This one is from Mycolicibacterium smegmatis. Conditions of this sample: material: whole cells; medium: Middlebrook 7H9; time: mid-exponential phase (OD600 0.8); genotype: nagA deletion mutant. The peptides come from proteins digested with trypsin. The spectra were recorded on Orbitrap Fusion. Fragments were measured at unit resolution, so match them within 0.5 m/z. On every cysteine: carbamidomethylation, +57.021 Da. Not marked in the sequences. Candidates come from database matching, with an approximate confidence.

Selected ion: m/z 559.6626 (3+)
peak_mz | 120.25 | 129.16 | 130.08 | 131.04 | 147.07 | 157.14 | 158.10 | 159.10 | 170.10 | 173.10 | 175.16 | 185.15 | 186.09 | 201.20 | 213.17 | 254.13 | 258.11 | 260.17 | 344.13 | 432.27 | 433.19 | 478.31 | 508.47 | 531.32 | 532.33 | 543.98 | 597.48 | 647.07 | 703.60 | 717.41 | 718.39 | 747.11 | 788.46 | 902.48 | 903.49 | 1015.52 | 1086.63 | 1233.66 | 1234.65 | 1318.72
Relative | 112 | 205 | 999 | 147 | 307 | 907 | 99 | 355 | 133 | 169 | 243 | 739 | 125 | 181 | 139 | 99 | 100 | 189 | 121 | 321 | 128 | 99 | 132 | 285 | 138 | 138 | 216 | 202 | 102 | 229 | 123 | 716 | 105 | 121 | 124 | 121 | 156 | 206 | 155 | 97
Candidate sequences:
#1 AISLVGRPLYEAFIK (almost certain)
Elemental formula: C80H129N19O20
Monoisotopic mass: 1675.9661 Da
Observed mass: 1675.966 Da
Peak labels: 120.25 imm F; 129.16 y1-H2O+; 130.08 y1-NH3+; 147.07 y1+; 157.14 a2+; 185.15 b2+; 254.13 b3-H2O+; 260.17 y2+; 478.31 y4+; 597.48 y10++; 647.07 y11++; 703.60 y12++; 747.11 y13++